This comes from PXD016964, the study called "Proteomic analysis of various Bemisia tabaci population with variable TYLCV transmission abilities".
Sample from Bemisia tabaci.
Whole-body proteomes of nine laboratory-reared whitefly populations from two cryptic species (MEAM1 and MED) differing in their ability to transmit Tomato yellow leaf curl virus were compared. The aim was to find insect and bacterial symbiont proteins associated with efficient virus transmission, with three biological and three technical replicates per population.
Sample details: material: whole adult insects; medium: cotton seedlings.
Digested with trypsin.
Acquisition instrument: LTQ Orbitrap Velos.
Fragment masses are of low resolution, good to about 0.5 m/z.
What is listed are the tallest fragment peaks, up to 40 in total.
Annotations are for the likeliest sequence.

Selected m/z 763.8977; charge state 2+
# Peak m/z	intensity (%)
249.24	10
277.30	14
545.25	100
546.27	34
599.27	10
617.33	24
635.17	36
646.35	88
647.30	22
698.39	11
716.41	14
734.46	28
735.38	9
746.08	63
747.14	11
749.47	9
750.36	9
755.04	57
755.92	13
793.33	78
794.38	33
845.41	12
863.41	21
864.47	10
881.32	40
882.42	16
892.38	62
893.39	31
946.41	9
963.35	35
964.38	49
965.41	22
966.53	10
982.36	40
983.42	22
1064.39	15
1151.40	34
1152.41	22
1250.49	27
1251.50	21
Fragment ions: 545.25: y4, 646.35: y5, 793.33: y6, 892.38: y7, 963.35: y8, 1064.39: y9, 1151.40: y10, 1250.49: y11, 635.17: b6, 881.32: b8, 982.36: b9, 946.41: y8-NH3, 698.39: y12-H2O^2+, 863.41: b8-H2O, 964.38: b9-H2O, 755.04: parent-H2O^2+, 546.27: y4 13C, 647.30: y5 13C, 794.38: y6 13C, 864.47: b8-H2O 13C, 882.42: b8 13C, 893.39: y7 13C, 965.41: b9-H2O 13C, 983.42: b9 13C, 1152.41: y10 13C, 1251.50: y11 13C
Leading candidate: LYVSTAVFTPWDK [0.99]
Modified residues: none
Precursor error: -0.5 ppm
Share of listed intensity explained: 80%
Bonds covered: 8 of 12
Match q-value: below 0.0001
Source protein: Methanethiol oxidase (BEMITA_LOCUS7486, A0A9P0AC30)
Location: 402-414
Protein's organism: Bemisia tabaci
Precursor neutral mass: 1525.781 Da
Order taken from the database: L1-Y2, P10-K13